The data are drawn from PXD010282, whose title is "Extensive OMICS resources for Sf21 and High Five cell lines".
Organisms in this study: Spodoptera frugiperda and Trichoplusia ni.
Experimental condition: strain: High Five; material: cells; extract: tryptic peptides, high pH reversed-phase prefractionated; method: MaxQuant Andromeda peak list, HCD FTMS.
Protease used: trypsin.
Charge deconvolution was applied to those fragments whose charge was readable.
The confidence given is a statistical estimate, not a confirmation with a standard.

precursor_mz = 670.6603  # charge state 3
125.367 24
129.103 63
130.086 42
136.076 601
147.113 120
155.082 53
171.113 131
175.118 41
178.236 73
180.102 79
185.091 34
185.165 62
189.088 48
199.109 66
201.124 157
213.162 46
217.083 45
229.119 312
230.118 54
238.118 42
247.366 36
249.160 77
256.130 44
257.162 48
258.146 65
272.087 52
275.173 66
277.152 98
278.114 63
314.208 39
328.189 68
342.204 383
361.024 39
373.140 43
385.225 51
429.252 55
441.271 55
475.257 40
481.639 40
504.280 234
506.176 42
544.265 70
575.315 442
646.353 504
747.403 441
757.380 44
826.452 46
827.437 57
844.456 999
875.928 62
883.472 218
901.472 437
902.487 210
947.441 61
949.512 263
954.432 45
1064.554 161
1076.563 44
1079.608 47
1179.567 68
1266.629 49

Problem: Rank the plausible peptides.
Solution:
  LDIVDTSSDYGPTAATQQK | 99%

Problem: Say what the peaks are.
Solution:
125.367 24 n/a
129.103 63 y1-H2O
130.086 42 y1-NH3
136.076 601 Y immonium
147.113 120 y1
155.082 53 internal GP
171.113 131 internal PT-CO
175.118 41 n/a
178.236 73 n/a
180.102 79 n/a
185.091 34 n/a
185.165 62 internal IV-CO
189.088 48 internal TS
199.109 66 internal PT
201.124 157 a2
213.162 46 internal IV
217.083 45 internal DT
229.119 312 b2
230.118 54 n/a
238.118 42 internal GPT-H2O
247.366 36 n/a
249.160 77 n/a
256.130 44 internal GPT
257.162 48 y2-H2O
258.146 65 y2-NH3
272.087 52 n/a
275.173 66 y2
277.152 98 n/a
278.114 63 n/a
314.208 39 a3
328.189 68 internal DIV
342.204 383 b3
361.024 39 n/a
373.140 43 n/a
385.225 51 n/a
429.252 55 n/a
441.271 55 b4
475.257 40 n/a
481.639 40 n/a
504.280 234 y4
506.176 42 n/a
544.265 70 n/a
575.315 442 y5
646.353 504 y6
747.403 441 y7
757.380 44 n/a
826.452 46 y8-H2O
827.437 57 y8-NH3
844.456 999 y8
875.928 62 n/a
883.472 218 y9-H2O
901.472 437 y9
902.487 210 n/a
947.441 61 n/a
949.512 263 n/a
954.432 45 n/a
1064.554 161 n/a
1076.563 44 n/a
1079.608 47 n/a
1179.567 68 y11
1266.629 49 n/a

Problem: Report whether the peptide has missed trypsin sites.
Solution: None were missed.

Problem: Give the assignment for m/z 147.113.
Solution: You are looking at y1 at m/z 147.113, which corresponds to the last residue (K), charge 1+.

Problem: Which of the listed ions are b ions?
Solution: b2, b3 and b4.

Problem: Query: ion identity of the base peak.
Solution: The ion y8 accounts for m/z 844.456: the last 8 residues (PTAATQQK), charge 1+.